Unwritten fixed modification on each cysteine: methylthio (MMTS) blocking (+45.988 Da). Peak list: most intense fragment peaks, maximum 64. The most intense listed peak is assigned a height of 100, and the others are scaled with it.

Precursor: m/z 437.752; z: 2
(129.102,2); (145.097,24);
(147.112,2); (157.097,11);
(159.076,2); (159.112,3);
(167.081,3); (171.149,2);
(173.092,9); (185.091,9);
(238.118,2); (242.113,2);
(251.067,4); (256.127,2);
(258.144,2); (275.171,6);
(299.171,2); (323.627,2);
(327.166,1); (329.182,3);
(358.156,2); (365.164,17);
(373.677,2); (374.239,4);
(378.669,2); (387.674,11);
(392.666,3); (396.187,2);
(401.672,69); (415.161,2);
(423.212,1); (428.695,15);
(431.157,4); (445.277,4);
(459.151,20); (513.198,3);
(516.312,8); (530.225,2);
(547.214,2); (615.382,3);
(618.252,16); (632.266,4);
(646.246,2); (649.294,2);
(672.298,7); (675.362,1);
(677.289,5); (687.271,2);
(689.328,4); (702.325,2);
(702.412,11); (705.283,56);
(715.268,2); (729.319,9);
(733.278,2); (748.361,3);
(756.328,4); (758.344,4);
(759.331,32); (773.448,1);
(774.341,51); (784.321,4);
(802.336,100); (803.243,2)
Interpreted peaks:
- 129.102: y1-H2O
- 145.097: a2
- 147.112: y1
- 173.092: b2
- 242.113: b3-H2O
- 258.144: y3-NH3
- 275.171: y3
- 374.239: y4
- 445.277: y5
- 516.312: y6
- 615.382: y7
- 702.412: y8
- 773.448: y9
Best hit: TASVAAVGAK
Conf.: 90%
Mods: none; Elemental formula: C37H67N11O13; Calculated monoisotopic mass: 873.4920 Da; Share of listed intensity explained: 13%; Backbone bonds with an ion: 8 of 9; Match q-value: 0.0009; Protein match: NADH dehydrogenase [ubiquinone] iron-sulfur protein 1, mitochondrial (AXG93_2423s1290, A0A176VNQ2); Species: Marchantia polymorpha; Measured neutral mass: 873.489 Da; Residues the ladder does not order: G8-A9

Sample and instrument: Origin (species): Marchantia polymorpha. Enzyme used for proteolysis: trypsin. The measurements used Orbitrap Exploris 480 as the mass spectrometer and HCD for fragmentation.